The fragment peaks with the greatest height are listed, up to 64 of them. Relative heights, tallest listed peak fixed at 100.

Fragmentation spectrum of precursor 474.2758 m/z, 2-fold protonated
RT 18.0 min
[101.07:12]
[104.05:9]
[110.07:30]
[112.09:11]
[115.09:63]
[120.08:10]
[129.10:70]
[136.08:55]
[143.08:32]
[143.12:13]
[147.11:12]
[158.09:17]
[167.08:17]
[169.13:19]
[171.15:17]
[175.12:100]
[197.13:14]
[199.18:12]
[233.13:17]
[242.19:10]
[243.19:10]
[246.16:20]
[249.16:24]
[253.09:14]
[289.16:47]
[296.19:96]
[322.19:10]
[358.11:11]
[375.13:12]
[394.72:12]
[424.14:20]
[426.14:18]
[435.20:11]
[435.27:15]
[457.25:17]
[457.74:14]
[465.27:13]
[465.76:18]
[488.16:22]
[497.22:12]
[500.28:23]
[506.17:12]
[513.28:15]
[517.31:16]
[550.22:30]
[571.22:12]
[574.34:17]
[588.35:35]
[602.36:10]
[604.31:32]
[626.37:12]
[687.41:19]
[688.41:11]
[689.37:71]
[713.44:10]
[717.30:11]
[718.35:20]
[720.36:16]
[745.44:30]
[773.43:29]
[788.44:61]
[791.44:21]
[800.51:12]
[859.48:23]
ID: AAVDRIFR (prob. 99%)
Modified residues: none | Calculated monoisotopic mass: 946.5348 Da | Precursor mass error: +2.3 ppm | Cleavages seen: 5 of 7 | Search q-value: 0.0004 | Protein's organism: Akkermansia muciniphila | Stretches of unproven order: V3-D4
Interpreted peaks:
175.12 y1
322.19 y2
435.27 y3
296.19 y4²⁺
143.08 b2
513.28 b5
626.37 b6
773.43 b7
158.09 y1-NH3
574.34 y4-NH3
689.37 y5-NH3
788.44 y6-NH3
394.72 y6-NH3²⁺
859.48 y7-NH3
115.09 a2
745.44 a7
465.27 prec-H2O²⁺
465.76 prec-NH3²⁺
112.09 imm(R-NH3)
120.08 imm(F)
Probable second peptide in the scan: QMDMPVNPCKEK, 3+, precursor 473.89. Ions: y1 147.11, b3 375.13, b4 506.17, y5 604.31, y6 718.35

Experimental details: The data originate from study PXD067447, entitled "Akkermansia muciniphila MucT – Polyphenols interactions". Organism of origin: Akkermansia muciniphila ATCC BAA-835. Sample details: strain: MucT (ATCC BAA-835); material: cells; medium: basal medium; treatment: vehicle control; time: 21 h. The proteins underwent trypsin digestion. The fragmentation method was HCD, and the measurements were made on Orbitrap Exploris 480.